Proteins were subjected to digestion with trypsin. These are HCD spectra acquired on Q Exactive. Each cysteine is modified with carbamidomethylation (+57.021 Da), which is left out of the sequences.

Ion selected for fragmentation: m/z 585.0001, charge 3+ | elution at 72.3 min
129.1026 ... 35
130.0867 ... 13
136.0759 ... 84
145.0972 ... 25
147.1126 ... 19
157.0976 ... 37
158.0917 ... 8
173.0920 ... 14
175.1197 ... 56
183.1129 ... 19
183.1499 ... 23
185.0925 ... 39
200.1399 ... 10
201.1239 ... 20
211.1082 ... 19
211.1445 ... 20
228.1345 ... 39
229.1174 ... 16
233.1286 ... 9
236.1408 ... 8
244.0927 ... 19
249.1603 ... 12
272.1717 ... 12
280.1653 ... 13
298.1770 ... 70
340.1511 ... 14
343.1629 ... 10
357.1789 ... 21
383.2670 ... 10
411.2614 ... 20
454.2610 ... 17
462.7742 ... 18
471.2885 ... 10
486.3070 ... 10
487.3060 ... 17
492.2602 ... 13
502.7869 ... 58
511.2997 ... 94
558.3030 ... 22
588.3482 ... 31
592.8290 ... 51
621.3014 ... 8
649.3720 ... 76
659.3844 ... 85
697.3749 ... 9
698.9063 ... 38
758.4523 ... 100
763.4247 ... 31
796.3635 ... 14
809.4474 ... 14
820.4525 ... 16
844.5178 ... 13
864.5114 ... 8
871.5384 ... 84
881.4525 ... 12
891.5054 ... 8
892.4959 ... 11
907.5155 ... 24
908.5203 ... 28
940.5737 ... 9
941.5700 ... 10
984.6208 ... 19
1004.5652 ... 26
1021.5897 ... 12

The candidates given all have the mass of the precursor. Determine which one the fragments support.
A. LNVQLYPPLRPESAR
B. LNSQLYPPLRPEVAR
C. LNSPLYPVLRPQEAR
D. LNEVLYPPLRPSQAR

Candidate D: LNEVLYPPLRPSQAR. Matched fragment ions of the b and y series: 4 for A, 4 for B, 4 for C and 12 for D.

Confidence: 0.99
Matched peaks:
m/z 511.30: y9 2+
m/z 136.08: immonium Y
m/z 649.37: y11 2+
m/z 502.79: y9-NH3 2+
m/z 175.12: y1
m/z 592.83: y10 2+
m/z 185.09: int(PS)
m/z 228.13: b2
m/z 698.91: y12 2+
m/z 157.10: int(PS-CO)
m/z 763.42: y13 2+
m/z 1004.57: y9-NH3
m/z 907.52: y8-NH3
m/z 183.15: int(PL-CO)
m/z 558.30: y5
m/z 357.18: b3
m/z 211.14: int(PL)
m/z 201.12: int(EV-CO)
m/z 244.09: int(NE)
m/z 211.11: b2-NH3
m/z 462.77: y8 2+
m/z 454.26: y8-NH3 2+
m/z 820.45: y14 2+
m/z 229.12: int(EV)
m/z 340.15: b3-NH3
m/z 1021.59: y9
m/z 343.16: int(NEV)
m/z 200.14: a2
m/z 697.37: y6-NH3
m/z 158.09: y1-NH3